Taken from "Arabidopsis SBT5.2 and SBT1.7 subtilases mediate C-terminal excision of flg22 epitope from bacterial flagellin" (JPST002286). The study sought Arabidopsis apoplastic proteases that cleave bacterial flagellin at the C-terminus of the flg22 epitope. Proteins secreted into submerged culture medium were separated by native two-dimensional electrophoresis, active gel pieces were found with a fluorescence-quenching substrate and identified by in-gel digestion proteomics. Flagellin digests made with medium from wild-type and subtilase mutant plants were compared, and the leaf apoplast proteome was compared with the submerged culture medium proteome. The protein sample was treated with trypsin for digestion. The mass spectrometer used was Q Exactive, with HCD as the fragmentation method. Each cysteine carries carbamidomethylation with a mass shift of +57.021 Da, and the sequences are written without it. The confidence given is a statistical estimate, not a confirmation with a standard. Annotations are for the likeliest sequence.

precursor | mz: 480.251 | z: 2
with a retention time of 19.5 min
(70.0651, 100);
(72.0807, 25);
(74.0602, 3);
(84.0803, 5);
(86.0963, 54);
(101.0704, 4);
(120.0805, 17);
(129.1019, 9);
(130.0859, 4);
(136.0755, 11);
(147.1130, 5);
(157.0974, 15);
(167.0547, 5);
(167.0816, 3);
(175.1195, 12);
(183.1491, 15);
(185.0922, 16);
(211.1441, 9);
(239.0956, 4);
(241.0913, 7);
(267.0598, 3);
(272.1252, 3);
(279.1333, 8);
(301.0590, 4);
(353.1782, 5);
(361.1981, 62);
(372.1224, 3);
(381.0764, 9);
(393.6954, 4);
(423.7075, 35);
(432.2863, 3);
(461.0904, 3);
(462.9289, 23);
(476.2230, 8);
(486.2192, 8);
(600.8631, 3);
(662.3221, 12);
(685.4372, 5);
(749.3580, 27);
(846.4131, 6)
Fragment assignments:
| m/z | ion |
|---|---|
| 175.1195 | y1 +R |
| 361.1981 | y2 +W |
| 476.2230 | y3 +D |
| 662.3221 | y5 +SV |
| 749.3580 | y6 +S |
| 846.4131 | y7 +P |
| 423.7075 | y7++ |
| 211.1441 | b2 +LP |
| 183.1491 | a2 |
| 157.0974 | int. PS-CO |
| 167.0816 | int. PS-H2O |
| 185.0922 | int. PS |
| 272.1252 | int. PSS |
| 486.2192 | int. PSSVD |
| 70.0651 | P immonium |
| 72.0807 | V immonium |
| 86.0963 | L/I immonium |
Best candidate: LPSSVDWR 99%
Modified residues: none
Formula: C43H66N12O13
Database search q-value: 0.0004
Measured neutral mass: 958.487 Da